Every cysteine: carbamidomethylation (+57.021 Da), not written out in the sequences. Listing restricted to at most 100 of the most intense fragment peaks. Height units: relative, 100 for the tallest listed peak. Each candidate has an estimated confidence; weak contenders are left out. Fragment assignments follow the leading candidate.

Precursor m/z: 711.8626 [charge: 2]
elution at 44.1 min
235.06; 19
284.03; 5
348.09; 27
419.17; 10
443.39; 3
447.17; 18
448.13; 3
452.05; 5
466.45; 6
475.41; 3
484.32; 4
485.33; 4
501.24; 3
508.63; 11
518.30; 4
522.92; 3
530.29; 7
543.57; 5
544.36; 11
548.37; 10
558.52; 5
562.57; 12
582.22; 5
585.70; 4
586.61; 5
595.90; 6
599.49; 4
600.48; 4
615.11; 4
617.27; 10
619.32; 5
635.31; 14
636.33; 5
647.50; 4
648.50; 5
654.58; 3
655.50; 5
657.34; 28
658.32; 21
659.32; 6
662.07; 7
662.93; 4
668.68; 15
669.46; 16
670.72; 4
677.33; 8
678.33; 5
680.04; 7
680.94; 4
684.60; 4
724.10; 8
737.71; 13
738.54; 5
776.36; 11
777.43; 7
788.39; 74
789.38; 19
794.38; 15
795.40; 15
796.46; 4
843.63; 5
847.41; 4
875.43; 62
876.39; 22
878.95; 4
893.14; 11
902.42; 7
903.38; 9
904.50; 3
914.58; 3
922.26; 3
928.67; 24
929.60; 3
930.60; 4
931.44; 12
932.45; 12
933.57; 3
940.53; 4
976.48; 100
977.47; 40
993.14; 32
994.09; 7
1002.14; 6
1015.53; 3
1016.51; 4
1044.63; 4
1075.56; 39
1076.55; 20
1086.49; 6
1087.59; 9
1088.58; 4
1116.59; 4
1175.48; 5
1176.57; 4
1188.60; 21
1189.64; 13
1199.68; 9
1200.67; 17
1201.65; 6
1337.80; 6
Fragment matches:
m/z 475.41: y4
m/z 788.39: y7
m/z 875.43: y8
m/z 976.48: y9
m/z 1075.56: y10
m/z 1188.60: y11
m/z 235.06: b2
m/z 348.09: b3
m/z 447.17: b4
m/z 548.37: b5
m/z 635.31: b6
m/z 1175.48: b11
m/z 544.36: y5-H2O
m/z 530.29: b5-H2O
m/z 617.27: b6-H2O
m/z 419.17: a4
m/z 448.13: b4 13C
m/z 636.33: b6 13C
m/z 789.38: y7 13C
m/z 876.39: y8 13C
m/z 977.47: y9 13C
m/z 1076.55: y10 13C
m/z 1176.57: b11 13C
m/z 1189.64: y11 13C
ID: SM(+15.99)IVTSPESNITK (confidence 0.99)
Bond coverage: 7 of 12
From protein: Lon protease (lon, Q600B5)
Protein's organism: Mesomycoplasma hyopneumoniae
Neutral mass: 1421.711 Da
Stretches of unproven order: S1-M2, P7-S9, N10-I11, T12-K13

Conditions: Species in the dataset: Mesomycoplasma hyopneumoniae 232 and Mycoplasma feriruminatoris. Sample details: strain: 232; material: cells; medium: Hayflick medium without glucose with 0.5% sodium pyruvate; time: 48 h growth. The digestion used trypsin. Instrument: LTQ Orbitrap Velos, CID. Low-resolution MS/MS; allow 0.5 m/z on fragment masses.